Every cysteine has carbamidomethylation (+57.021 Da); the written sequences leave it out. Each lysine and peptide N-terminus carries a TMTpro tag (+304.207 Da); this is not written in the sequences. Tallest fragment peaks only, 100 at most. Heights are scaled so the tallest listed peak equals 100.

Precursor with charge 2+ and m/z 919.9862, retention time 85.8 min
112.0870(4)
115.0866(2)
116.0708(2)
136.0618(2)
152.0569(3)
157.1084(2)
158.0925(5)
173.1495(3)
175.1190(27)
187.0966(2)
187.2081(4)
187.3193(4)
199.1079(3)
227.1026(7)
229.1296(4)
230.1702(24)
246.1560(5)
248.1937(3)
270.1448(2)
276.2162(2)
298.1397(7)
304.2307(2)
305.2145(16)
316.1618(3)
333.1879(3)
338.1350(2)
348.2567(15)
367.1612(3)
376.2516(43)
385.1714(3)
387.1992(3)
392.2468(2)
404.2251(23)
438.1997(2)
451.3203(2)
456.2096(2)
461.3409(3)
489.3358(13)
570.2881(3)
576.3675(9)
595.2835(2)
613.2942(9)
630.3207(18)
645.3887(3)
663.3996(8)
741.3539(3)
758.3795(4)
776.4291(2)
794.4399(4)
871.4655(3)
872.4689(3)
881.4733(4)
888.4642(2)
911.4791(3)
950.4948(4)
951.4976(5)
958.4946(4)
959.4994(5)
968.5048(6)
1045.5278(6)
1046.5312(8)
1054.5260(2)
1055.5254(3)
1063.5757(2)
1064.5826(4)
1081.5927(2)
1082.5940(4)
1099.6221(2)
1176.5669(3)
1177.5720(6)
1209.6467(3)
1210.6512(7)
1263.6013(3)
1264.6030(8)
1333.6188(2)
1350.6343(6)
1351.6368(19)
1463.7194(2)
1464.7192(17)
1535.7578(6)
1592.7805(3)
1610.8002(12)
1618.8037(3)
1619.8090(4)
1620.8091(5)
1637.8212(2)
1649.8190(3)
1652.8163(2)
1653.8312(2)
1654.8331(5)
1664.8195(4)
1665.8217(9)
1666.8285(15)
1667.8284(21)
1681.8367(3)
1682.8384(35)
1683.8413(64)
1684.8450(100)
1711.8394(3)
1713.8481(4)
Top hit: ALSSMSSLQPEASAR
Confidence: 99%
Other possibilities: none in contention
Modifications: only the fixed ones; Calculated monoisotopic mass: 1837.9529 Da; Matched intensity: 38%; Bond coverage: 13 of 14; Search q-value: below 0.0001; Observed mass: 1837.958 Da
Assignments:
imm(R-NH3)	112.0870
y1-H2O+	157.1084
y1-NH3+	158.0925
y1+	175.1190
y2-NH3+	229.1296
y2+	246.1560
int. PEA	298.1397
intact tag	305.2145
y3-NH3+	316.1618
y3+	333.1879
a1+	348.2567
b1+	376.2516
int. PEAS	385.1714
y4-NH3+	387.1992
y4+	404.2251
int. PEASA	456.2096
a2+	461.3409
b2+	489.3358
b3+	576.3675
y6-NH3+	613.2942
y6+	630.3207
b4-H2O+	645.3887
b4+	663.3996
y7-NH3+	741.3539
y7+	758.3795
b5-H2O+	776.4291
b5+	794.4399
y8+	871.4655
y8+ M+1	872.4689
b6+	881.4733
precursor-NH3++	911.4791
b7-H2O+	950.4948
y9+	958.4946
b7+	968.5048
y10+	1045.5278
b8-H2O+	1063.5757
b8+	1081.5927
y11+	1176.5669
b9+	1209.6467
y12+	1263.6013
y13+	1350.6343
y14+	1463.7194

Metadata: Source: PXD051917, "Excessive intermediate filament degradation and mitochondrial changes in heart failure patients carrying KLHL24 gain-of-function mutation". Species sampled: Homo sapiens. The protease here was trypsin. MS/MS on Orbitrap Exploris 480, fragmentation by HCD.